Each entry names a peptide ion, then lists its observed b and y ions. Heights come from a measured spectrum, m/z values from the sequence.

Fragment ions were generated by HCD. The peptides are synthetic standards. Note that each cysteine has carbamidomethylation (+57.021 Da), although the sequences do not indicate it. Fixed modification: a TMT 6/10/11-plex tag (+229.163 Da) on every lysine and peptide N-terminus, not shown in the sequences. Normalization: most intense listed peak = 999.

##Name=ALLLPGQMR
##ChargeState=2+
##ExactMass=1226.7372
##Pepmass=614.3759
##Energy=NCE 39
175.119;500 y1 | 246.123;20 y4 2+ | 301.207;599 b1 |
306.159;60 y2 | 414.291;619 b2 | 434.218;30 y3 |
491.239;30 y4 | 527.375;999 b3 | 588.292;579 y5 |
640.460;939 b4 | 701.376;220 y6 | 794.534;110 b6 |
814.460;280 y7 | 922.592;90 b7 | 927.544;290 y8
$$$$

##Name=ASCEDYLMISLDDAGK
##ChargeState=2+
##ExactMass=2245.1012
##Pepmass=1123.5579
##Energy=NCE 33
301.207;280 b1 | 376.276;260 y1 | 388.239;230 b2 |
433.297;280 y2 | 504.334;500 y3 | 619.361;410 y4 |
677.313;270 b4 | 734.388;250 y5 | 792.340;999 b5 |
847.472;290 y6 | 934.504;739 y7 | 955.403;330 b6 |
1047.588;230 y8 | 1068.487;559 b7 | 1178.629;250 y9 |
1199.527;310 b8 | 1312.611;400 b9 | 1454.776;350 y11
$$$$

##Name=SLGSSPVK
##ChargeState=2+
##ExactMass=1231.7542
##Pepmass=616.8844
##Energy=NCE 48
317.202;999 b1 | 376.276;869 y1 | 430.286;280 b2 |
475.344;100 y2 | 487.308;320 b3 | 572.397;490 y3 |
574.340;360 b4 | 659.429;110 y4 | 661.372;230 b5 |
746.461;40 y5 | 758.425;20 b6 | 803.482;100 y6 |
857.493;40 b7 | 916.567;40 y7
$$$$

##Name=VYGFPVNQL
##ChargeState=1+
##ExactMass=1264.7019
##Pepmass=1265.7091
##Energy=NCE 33
260.160;20 y2 | 329.239;350 b1 | 374.203;60 y3 |
492.302;290 b2 | 549.323;589 b3 | 570.325;270 y5 |
696.392;999 b4 | 717.393;50 y6 | 793.445;90 b5 |
892.513;190 b6 | 937.478;20 y8 | 1006.556;150 b7 |
1134.615;90 b8
$$$$

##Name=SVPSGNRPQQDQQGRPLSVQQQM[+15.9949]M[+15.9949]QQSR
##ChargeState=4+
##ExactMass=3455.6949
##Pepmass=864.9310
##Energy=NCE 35
175.119;294 y1 | 262.151;59 y2 | 317.202;353 b1 |
390.210;59 y3 | 416.271;646 b2 | 464.264;470 b7 2+ |
518.268;118 y4 | 576.820;59 b9 2+ | 600.355;59 b4 |
622.324;353 b15 3+ | 640.849;118 b10 2+ | 657.377;118 b5 |
698.363;999 b11 2+ | 754.403;118 b19 3+ | 762.392;118 b12 2+ |
771.420;118 b6 | 797.089;176 b20 3+ | 826.421;411 b13 2+ |
839.776;118 b21 3+ | 854.932;118 b14 2+ | 882.462;235 b22 3+ |
1014.484;59 y26 3+ | 1031.500;59 y17 2+ | 1089.013;118 y18 2+
$$$$

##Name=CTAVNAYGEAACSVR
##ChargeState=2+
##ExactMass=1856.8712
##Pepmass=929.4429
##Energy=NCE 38
175.119;689 y1 | 274.187;120 y2 | 361.219;140 y3 |
390.201;749 b1 | 491.249;589 b2 | 521.250;150 y4 |
562.286;999 b3 | 592.287;100 y5 | 661.354;519 b4 |
663.324;509 y6 | 775.397;639 b5 | 846.434;589 b6 |
849.388;290 y8 | 1009.497;220 b7 | 1012.452;270 y9 |
1066.519;140 b8 | 1083.489;290 y10 | 1197.532;539 y11 |
1266.599;130 b10 | 1296.600;290 y12 | 1367.637;280 y13 |
1468.685;230 y14
$$$$

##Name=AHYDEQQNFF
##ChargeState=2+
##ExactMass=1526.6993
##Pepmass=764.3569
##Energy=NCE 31
166.086;160 y1 | 301.207;150 b1 | 313.155;140 y2 |
423.203;420 b5 2+ | 438.266;430 b2 | 487.232;779 b6 2+ |
551.262;849 b7 2+ | 601.330;260 b3 | 608.283;380 b8 2+ |
681.817;90 b9 2+ | 716.357;829 b4 | 845.399;839 b5 |
973.458;999 b6 | 1101.516;360 b7 | 1215.559;250 b8
$$$$

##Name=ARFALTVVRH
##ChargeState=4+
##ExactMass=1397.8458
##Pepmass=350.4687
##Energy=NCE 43
156.077;539 y1 | 229.158;999 b2 2+ | 301.207;120 b1 |
302.692;260 b3 2+ | 312.178;150 y2 | 338.211;330 b4 2+ |
394.753;70 b5 2+ | 411.246;290 y3 | 445.276;30 b6 2+ |
457.308;60 b2 | 510.315;70 y4 | 544.345;10 b8 2+ |
604.377;90 b3 | 611.362;30 y5 | 675.414;80 b4 |
788.498;20 b5
$$$$

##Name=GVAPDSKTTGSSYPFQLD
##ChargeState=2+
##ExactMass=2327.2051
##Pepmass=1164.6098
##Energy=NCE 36
134.045;100 y1 | 247.129;20 y2 | 287.192;240 b1 |
375.187;80 y3 | 386.260;539 b2 | 457.297;579 b3 |
522.256;30 y4 | 619.309;290 y5 | 658.385;90 b9 2+ |
669.377;659 b5 | 686.895;90 b10 2+ | 730.411;300 b11 2+ |
756.409;90 b6 | 773.927;689 b12 2+ | 782.372;70 y6 |
830.425;20 y13 2+ | 855.459;999 b13 2+ | 903.986;110 b14 2+ |
977.520;420 b15 2+ | 1041.549;669 b16 2+ | 1098.091;90 b17 2+ |
1113.667;90 b7 | 1214.714;80 b8 | 1315.762;50 b9 |
1459.816;70 b11 | 1546.848;120 b12 | 1659.843;30 y13 |
1709.911;120 b13
$$$$

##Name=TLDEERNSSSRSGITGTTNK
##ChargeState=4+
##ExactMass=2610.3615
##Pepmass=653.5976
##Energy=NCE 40
331.218;158 b1 | 376.276;421 y1 | 444.302;131 b2 |
487.261;105 b6 2+ | 490.319;421 y2 | 559.329;999 b3 |
587.799;53 b8 2+ | 591.366;394 y3 | 598.992;237 y15 3+ |
631.315;105 b9 2+ | 642.006;552 y16 3+ | 674.831;53 b10 2+ |
675.881;53 y11 2+ | 685.021;552 y17 3+ | 688.371;473 b4 |
692.414;158 y4 | 719.397;53 y12 2+ | 749.435;289 y5 |
762.913;131 y13 2+ | 817.414;289 b5 | 819.934;184 y14 2+ |
850.483;263 y6 | 1118.554;105 b19 2+
$$$$

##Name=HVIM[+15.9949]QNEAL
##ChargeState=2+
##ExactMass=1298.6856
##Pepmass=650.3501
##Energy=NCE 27
132.102;20 y1 | 203.139;30 y2 | 332.182;10 y3 |
363.712;30 b4 2+ | 367.229;40 b1 | 427.741;70 b5 2+ |
446.225;10 y4 | 466.298;80 b2 | 484.763;260 b6 2+ |
549.284;999 b7 2+ | 574.283;20 y5 | 579.382;170 b3 |
584.803;480 b8 2+ | 721.319;20 y6 | 726.417;90 b4 |
854.476;60 b5 | 968.518;30 b6 | 1097.561;20 b7
$$$$

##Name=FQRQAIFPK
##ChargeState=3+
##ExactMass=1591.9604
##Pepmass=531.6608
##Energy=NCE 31
237.168;236 y2 2+ | 310.702;101 y3 2+ | 331.203;326 b3 2+ |
376.276;191 y1 | 377.239;34 b1 | 395.232;101 b4 2+ |
430.751;168 b5 2+ | 473.328;999 y2 | 487.293;303 b6 2+ |
505.297;45 b2 | 544.843;11 y7 2+ | 560.827;359 b7 2+ |
608.872;45 y8 2+ | 620.397;370 y3 | 661.398;34 b3 |
733.481;79 y4 | 804.518;67 y5 | 860.494;34 b5 |
932.577;79 y6 | 973.578;79 b6 | 1120.646;123 b7
$$$$

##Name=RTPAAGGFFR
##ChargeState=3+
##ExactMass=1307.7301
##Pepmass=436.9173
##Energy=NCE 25
175.119;509 y1 | 193.639;160 b1 2+ | 235.132;30 y3 2+ |
244.163;430 b2 2+ | 263.642;10 y4 2+ | 292.153;30 y5 2+ |
322.187;80 y2 | 327.672;60 y6 2+ | 328.208;160 b4 2+ |
363.727;120 b5 2+ | 386.271;40 b1 | 392.237;50 b6 2+ |
411.716;70 y8 2+ | 420.748;230 b7 2+ | 462.240;20 y9 2+ |
469.256;60 y3 | 494.282;999 b8 2+ | 526.277;190 y4 |
567.817;749 b9 2+ | 583.299;769 y5 | 654.336;649 y6 |
725.373;150 y7 | 822.426;450 y8 | 840.489;60 b7 |
923.473;40 y9 | 987.557;100 b8
$$$$

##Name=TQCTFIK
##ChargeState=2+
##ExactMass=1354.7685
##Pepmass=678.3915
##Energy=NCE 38
331.218;500 b1 | 376.276;999 y1 | 459.276;290 b2 |
489.360;370 y2 | 619.307;210 b3 | 636.428;290 y3 |
720.355;300 b4 | 867.423;440 b5 | 897.507;210 y5 |
980.507;340 b6 | 1025.565;160 y6
$$$$